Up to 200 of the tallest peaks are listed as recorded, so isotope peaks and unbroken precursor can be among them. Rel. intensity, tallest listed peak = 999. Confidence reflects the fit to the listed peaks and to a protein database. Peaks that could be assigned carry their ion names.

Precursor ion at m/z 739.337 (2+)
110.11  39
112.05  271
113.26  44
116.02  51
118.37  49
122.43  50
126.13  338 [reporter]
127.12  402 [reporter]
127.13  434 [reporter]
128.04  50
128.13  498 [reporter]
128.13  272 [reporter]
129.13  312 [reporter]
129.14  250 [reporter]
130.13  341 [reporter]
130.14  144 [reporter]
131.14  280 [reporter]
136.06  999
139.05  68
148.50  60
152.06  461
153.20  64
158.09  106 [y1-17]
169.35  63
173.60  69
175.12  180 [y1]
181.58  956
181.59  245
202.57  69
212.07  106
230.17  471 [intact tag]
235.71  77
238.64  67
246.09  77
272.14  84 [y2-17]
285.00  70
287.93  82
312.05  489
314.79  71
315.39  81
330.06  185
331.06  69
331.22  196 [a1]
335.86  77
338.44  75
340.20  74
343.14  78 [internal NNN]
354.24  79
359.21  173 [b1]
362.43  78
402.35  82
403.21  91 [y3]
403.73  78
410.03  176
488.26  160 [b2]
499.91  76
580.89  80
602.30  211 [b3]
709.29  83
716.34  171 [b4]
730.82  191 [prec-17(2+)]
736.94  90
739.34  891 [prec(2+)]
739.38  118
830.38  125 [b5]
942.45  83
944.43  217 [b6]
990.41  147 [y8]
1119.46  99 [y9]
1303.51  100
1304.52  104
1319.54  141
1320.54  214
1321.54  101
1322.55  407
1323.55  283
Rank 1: [TMT6plex]-EENNNNMNNR (prob. 99%)
Modifications: a TMT 6/10/11-plex tag on the N-terminus
Chemical formula: C53[13C]4H93N20[15N]O23S
Theoretical neutral mass: 1476.6578 Da
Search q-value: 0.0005
Protein: Uncharacterized protein (PF3D7_1036900, A0A143ZYL5)
Position in protein: 947-956
Measured neutral mass: 1476.659 Da
Residues whose order the peaks leave open: none

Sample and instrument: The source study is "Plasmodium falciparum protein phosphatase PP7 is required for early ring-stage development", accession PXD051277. Taxonomy: Plasmodium falciparum 3D7. Experimental condition: strain: 3D7 DiCre PP7-HA:loxP; material: schizonts (saponin-lysed parasite pellet); medium: RPMI 1640 with Albumax II in human erythrocytes; extract: SMOAC phosphopeptide enrichment, basic reversed-phase fractionation; tmt channels: vehicle (DMSO) vs rapamycin-induced PP7 disruption, 5 each; fraction: fraction 4. The proteins were cleaved with trypsin. Measured on Orbitrap Eclipse (HCD).